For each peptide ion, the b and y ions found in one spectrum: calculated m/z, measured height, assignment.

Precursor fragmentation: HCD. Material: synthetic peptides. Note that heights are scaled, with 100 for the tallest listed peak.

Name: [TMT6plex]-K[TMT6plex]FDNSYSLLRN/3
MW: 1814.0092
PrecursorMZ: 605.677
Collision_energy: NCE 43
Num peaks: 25
133.061 15 y1
289.162 5 y2
294.218 19 b1²⁺
367.752 7 b2²⁺
402.246 5 y3
425.265 100 b3²⁺
482.287 23 b4²⁺
515.330 5 y4
525.803 48 b5²⁺
587.428 5 b1
602.362 10 y5
607.335 28 b6²⁺
650.851 39 b7²⁺
707.393 8 b8²⁺
763.935 6 b9²⁺
765.425 8 y6
849.523 2 b3
852.457 17 y7
963.566 1 b4
966.500 15 y8
1050.598 2 b5
1081.527 3 y9
1213.662 2 b6
1228.596 5 y10
1300.694 1 b7

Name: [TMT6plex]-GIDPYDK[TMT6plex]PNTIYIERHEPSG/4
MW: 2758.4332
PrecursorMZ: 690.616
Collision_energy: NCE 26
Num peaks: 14
260.124 75 y3
515.303 100 b3
544.262 12 y9²⁺
624.006 12 y14³⁺
624.355 100 b7²⁺
745.412 12 b15³⁺
749.053 100 y17³⁺
780.427 38 b10²⁺
791.099 25 b16³⁺
811.369 12 y7
834.113 88 b17³⁺
836.969 25 b11²⁺
924.453 12 y8
1087.517 38 y9

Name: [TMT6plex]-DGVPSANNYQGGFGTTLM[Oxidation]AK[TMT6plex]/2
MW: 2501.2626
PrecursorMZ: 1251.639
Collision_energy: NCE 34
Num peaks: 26
345.197 28 b1
376.276 34 y1
402.219 50 b2
447.313 26 y2
501.287 100 b3
594.348 7 y3
598.340 5 b4
685.372 11 b5
707.432 4 y4
756.409 12 b6
808.480 3 y5
870.452 13 b7
966.549 7 y7
984.495 16 b8
1001.499 4 y17²⁺
1113.618 2 y8
1147.558 10 b9
1170.639 2 y9
1227.661 7 y10
1275.617 8 b10
1332.638 2 b11
1355.719 2 y11
1389.660 2 b12
1536.728 2 b13
1632.825 2 y13
1694.797 2 b15

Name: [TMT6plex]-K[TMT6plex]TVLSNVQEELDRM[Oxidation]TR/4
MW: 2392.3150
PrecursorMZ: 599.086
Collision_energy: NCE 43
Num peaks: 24
175.119 70 y1
212.105 3 y3²⁺
276.167 14 y2
290.155 9 y4²⁺
294.218 14 b1²⁺
344.742 31 b2²⁺
394.276 47 b3²⁺
404.211 2 y6²⁺
423.202 2 y3
450.818 36 b4²⁺
468.732 2 y7²⁺
494.334 44 b5²⁺
551.355 100 b6²⁺
600.889 28 b7²⁺
657.714 2 b13³⁺
664.919 13 b8²⁺
688.476 2 b2
729.440 9 b9²⁺
787.544 4 b3
793.961 6 b10²⁺
900.628 3 b4
908.017 4 b12²⁺
1101.703 5 b6
1200.772 2 b7

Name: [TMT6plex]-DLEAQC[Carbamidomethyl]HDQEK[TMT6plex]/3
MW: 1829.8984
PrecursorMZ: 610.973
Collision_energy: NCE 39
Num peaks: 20
345.197 26 b1
376.276 61 y1
443.235 37 y5²⁺
458.281 27 b2
505.318 51 y2
523.250 15 y6²⁺
542.258 9 b7²⁺
587.324 87 b3
599.772 69 b8²⁺
622.798 7 y8²⁺
633.377 78 y3
658.361 70 b4
663.801 13 b9²⁺
728.322 11 b10²⁺
743.862 5 y10²⁺
748.404 100 y4
786.419 78 b5
885.463 29 y5
946.450 35 b6
1045.493 8 y6

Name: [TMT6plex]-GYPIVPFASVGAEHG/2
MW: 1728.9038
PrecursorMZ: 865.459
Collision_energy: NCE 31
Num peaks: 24
213.098 55 y2
287.192 9 b1
342.141 12 y3
413.178 7 y4
450.255 38 b2
470.199 27 y5
547.308 2 b3
569.268 8 y6
656.300 11 y7
660.392 31 b4
727.337 5 y8
759.460 100 b5
827.943 13 b14²⁺
874.405 2 y9
971.458 28 y10
1003.581 8 b7
1070.526 4 y11
1074.619 12 b8
1161.651 9 b9
1260.719 7 b10
1280.663 12 y13
1317.740 6 b11
1388.778 9 b12
1517.820 18 b13

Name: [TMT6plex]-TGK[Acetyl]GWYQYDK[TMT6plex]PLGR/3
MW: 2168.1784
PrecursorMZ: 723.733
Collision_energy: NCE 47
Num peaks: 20
175.119 93 y1
232.140 34 y2
279.676 5 b3²⁺
308.187 2 b4²⁺
331.218 53 b1
345.224 12 y3
388.239 39 b2
400.271 54 y5²⁺
401.226 9 b5²⁺
442.277 79 y4
558.345 85 b3
615.366 100 b4
799.535 35 y5
801.446 21 b5
914.562 4 y6
964.509 8 b6
1077.625 3 y7
1092.568 3 b7
1368.747 2 y9
1370.658 4 b9

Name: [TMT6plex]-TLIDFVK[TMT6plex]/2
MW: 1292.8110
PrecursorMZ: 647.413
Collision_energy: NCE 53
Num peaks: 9
331.218 100 b1
376.276 34 y1
444.302 45 b2
475.344 11 y2
557.386 11 b3
622.413 11 y3
672.413 47 b4
737.440 3 y4
819.481 2 b5

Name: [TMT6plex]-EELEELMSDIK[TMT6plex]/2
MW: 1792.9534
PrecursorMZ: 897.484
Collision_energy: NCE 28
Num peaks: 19
359.213 18 b1
376.276 38 y1
488.255 24 b2
489.360 100 y2
601.339 15 b3
604.387 10 y3
691.419 19 y4
730.382 20 b4
822.459 18 y5
859.425 29 b5
935.543 15 y6
972.509 22 b6
1064.586 10 y7
1103.549 12 b7
1190.581 5 b8
1193.629 8 y8
1305.608 38 b9
1418.692 8 b10
1435.755 4 y10

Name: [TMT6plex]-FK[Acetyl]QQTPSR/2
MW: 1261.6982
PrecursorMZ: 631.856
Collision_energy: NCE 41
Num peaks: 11
175.119 100 y1
359.204 19 y3
377.239 21 b1
460.251 8 y4
547.344 36 b2
588.310 10 y5
675.403 31 b3
716.369 12 y6
803.461 23 b4
886.474 19 y7
904.509 11 b5

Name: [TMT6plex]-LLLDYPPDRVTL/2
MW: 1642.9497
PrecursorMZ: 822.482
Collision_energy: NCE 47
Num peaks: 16
132.102 2 y1
233.150 6 y2
332.218 1 y3
343.254 98 b1
456.338 54 b2
488.319 36 y4
569.422 14 b3
603.346 2 y5
684.449 100 b4
700.399 10 y6
797.452 15 y7
960.515 28 y8
1075.542 2 y9
1156.645 1 b8
1188.626 2 y10
1301.710 2 y11